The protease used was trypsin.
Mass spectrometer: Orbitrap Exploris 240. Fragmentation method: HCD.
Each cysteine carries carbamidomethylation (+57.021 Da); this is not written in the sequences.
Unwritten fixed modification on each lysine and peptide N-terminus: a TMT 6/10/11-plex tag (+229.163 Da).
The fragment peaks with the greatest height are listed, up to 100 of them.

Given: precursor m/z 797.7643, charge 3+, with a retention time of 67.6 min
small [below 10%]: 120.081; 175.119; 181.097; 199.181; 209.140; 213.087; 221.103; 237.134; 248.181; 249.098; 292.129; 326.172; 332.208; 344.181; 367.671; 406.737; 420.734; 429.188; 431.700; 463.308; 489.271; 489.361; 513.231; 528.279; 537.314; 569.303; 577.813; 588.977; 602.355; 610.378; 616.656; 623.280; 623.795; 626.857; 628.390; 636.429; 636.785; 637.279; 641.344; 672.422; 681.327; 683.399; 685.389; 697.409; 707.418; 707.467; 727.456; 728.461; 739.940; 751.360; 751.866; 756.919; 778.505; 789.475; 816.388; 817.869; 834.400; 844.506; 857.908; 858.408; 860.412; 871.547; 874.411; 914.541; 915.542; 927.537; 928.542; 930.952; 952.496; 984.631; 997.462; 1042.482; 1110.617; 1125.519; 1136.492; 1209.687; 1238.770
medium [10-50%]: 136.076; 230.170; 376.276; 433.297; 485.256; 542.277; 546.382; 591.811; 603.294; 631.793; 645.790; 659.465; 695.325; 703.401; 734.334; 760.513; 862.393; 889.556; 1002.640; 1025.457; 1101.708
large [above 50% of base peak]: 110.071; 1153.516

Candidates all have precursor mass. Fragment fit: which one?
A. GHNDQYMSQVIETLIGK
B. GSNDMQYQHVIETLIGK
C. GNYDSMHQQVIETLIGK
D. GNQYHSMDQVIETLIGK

(B)

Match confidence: 99%
Identified fragments:
m/z 110.071: Imm-H
m/z 136.076: Imm-Y
m/z 209.140: int HV-CO
m/z 230.170: intact tag
m/z 237.134: int HV
m/z 292.129: int QY
m/z 326.172: int IET-H2O
m/z 344.181: int IET
m/z 376.276: y1
m/z 429.188: int YQH
m/z 433.297: y2
m/z 546.382: y3
m/z 603.294: b4
m/z 636.785: b9-H2O 2+
m/z 637.279: b9-NH3 2+
m/z 645.790: b9 2+
m/z 659.465: y4
m/z 695.325: b10 2+
m/z 734.334: b5
m/z 751.866: b11 2+
m/z 760.513: y5
m/z 816.388: b12 2+
m/z 834.400: a6
m/z 857.908: b13-H2O 2+
m/z 858.408: b13-H2O 2+ M+1
m/z 862.393: b6
m/z 871.547: y6-H2O
m/z 889.556: y6
m/z 984.631: y7-H2O
m/z 997.462: a7
m/z 1002.640: y7
m/z 1025.457: b7
m/z 1101.708: y8
m/z 1125.519: a8
m/z 1136.492: b8-NH3
m/z 1153.516: b8
m/z 1238.770: y9